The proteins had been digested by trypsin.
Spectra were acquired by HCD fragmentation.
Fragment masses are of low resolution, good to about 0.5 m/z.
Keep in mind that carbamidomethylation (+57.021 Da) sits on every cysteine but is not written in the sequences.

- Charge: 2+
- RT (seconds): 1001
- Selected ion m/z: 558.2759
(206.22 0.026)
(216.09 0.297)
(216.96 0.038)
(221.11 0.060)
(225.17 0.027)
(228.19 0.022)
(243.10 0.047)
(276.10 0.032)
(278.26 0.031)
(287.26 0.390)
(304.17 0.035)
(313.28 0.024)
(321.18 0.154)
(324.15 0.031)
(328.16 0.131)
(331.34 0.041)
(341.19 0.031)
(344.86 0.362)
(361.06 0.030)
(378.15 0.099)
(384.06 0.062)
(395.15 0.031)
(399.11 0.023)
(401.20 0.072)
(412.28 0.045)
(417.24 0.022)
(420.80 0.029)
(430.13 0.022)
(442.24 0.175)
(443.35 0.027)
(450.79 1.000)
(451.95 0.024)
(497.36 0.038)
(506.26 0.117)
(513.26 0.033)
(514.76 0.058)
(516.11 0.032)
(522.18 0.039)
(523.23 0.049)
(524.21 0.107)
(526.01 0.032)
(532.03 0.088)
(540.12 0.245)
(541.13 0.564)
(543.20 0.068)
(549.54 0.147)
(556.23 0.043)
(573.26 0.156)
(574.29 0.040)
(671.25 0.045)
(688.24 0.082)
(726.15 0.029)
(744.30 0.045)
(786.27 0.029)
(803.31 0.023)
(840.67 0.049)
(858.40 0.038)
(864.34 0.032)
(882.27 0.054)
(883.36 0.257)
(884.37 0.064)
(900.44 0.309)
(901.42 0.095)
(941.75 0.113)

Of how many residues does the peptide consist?
Its length is 9 residues.

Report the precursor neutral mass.
M = (m/z − 1.00728) × 2 = 1114.537 Da.

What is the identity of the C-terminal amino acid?
The residue is arginine (R).

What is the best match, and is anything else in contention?
SQPDDIRER
Estimated probability: 99%

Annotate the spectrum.
304.17: y2, 573.26: y4, 287.26: y4^2, 688.24: y5, 344.86: y5^2, 803.31: y6, 900.44: y7, 450.79: y7^2, 514.76: y8^2, 216.09: b2, 313.28: b3, 543.20: b5, 442.24: y3-H2O, 883.36: y7-NH3, 549.54: prec-H2O^2, 443.35: y3-H2O M+1, 574.29: y4 M+1, 884.37: y7-NH3 M+1, 901.42: y7 M+1

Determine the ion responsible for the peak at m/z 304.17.
That peak, m/z 304.17, is y2: the last 2 residues (ER), charge 1+.